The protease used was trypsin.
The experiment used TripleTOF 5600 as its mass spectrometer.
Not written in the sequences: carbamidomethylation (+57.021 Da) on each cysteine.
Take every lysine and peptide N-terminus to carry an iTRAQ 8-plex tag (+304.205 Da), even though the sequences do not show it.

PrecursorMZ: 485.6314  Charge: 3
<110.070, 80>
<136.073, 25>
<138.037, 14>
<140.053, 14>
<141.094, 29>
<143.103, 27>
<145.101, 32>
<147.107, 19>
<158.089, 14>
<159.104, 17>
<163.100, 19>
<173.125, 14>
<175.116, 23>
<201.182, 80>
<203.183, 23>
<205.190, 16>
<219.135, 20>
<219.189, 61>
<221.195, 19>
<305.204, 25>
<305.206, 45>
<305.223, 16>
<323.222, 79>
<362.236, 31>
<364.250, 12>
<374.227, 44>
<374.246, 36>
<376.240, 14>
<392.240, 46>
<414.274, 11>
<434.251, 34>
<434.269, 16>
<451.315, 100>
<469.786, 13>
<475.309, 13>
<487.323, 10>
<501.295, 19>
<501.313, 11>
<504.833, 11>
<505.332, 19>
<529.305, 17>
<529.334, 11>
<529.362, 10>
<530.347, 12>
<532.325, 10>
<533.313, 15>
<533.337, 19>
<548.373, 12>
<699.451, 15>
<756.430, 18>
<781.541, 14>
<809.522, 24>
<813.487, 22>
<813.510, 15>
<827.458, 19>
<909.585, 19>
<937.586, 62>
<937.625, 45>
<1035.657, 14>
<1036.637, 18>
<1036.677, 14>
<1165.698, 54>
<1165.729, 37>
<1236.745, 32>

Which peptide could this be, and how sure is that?
SHLNAVLAVAR
ID confidence: confident, 99%

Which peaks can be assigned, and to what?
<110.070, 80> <imm H>
<136.073, 25> <?>
<138.037, 14> <?>
<140.053, 14> <?>
<141.094, 29> <?>
<143.103, 27> <?>
<145.101, 32> <?>
<147.107, 19> <?>
<158.089, 14> <?>
<159.104, 17> <?>
<163.100, 19> <?>
<173.125, 14> <?>
<175.116, 23> <y1>
<201.182, 80> <?>
<203.183, 23> <?>
<205.190, 16> <?>
<219.135, 20> <?>
<219.189, 61> <?>
<221.195, 19> <?>
<305.204, 25> <?>
<305.206, 45> <?>
<305.223, 16> <?>
<323.222, 79> <?>
<362.236, 31> <?>
<364.250, 12> <a1>
<374.227, 44> <?>
<374.246, 36> <?>
<376.240, 14> <?>
<392.240, 46> <b1>
<414.274, 11> <?>
<434.251, 34> <?>
<434.269, 16> <?>
<451.315, 100> <?>
<469.786, 13> <?>
<475.309, 13> <?>
<487.323, 10> <?>
<501.295, 19> <?>
<501.313, 11> <a2>
<504.833, 11> <?>
<505.332, 19> <?>
<529.305, 17> <b2>
<529.334, 11> <?>
<529.362, 10> <?>
<530.347, 12> <?>
<532.325, 10> <y10^2+>
<533.313, 15> <?>
<533.337, 19> <?>
<548.373, 12> <?>
<699.451, 15> <y7>
<756.430, 18> <b4>
<781.541, 14> <?>
<809.522, 24> <?>
<813.487, 22> <y8>
<813.510, 15> <?>
<827.458, 19> <b5>
<909.585, 19> <?>
<937.586, 62> <?>
<937.625, 45> <?>
<1035.657, 14> <?>
<1036.637, 18> <?>
<1036.677, 14> <?>
<1165.698, 54> <?>
<1165.729, 37> <?>
<1236.745, 32> <?>

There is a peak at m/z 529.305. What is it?
m/z 529.305 represents b2, namely the first 2 residues (SH), charge 1+.

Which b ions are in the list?
b1, b2, b4 and b5.